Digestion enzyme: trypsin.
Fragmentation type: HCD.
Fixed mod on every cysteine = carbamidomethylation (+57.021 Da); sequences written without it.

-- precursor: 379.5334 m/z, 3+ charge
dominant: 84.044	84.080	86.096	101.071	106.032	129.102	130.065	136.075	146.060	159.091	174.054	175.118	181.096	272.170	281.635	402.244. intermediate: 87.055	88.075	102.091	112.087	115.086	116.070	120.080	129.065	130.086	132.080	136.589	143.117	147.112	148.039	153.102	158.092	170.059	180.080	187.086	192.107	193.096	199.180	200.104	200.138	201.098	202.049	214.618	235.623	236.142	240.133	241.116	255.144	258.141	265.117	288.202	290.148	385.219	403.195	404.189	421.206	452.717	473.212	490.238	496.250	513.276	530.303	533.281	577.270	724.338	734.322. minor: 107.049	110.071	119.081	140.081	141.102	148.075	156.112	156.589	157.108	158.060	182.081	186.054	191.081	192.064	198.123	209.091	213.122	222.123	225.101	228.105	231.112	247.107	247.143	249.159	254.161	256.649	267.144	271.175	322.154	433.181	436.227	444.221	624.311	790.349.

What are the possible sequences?
KEYWQNLR [confident, 99%]

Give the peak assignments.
[(84.080, "K-NH3 immonium"), (175.118, "y1"), (101.071, "Q immonium"), (84.044, "E-H2O immonium"), (159.091, "W immonium"), (86.096, "L/I immonium"), (402.244, "y3"), (136.075, "Y immonium"), (288.202, "y2"), (513.276, "y4-NH3"), (158.092, "y1-NH3"), (240.133, "b2-H2O"), (385.219, "y3-NH3"), (112.087, "R-NH3 immonium"), (421.206, "b3"), (258.141, "b2"), (403.195, "b3-H2O"), (530.303, "y4"), (87.055, "N immonium"), (241.116, "b2-NH3"), (157.108, "y1-H2O"), (271.175, "y2-NH3")]

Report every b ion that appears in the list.
b2 and b3.

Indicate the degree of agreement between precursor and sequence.
Since the calculated m/z is 379.5331, the error works out to +0.8 ppm.

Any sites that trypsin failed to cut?
Yes, 1: after K1.

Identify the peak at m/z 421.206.
The m/z 421.206 peak is b3, meaning the first 3 residues (KEY), charge 1+.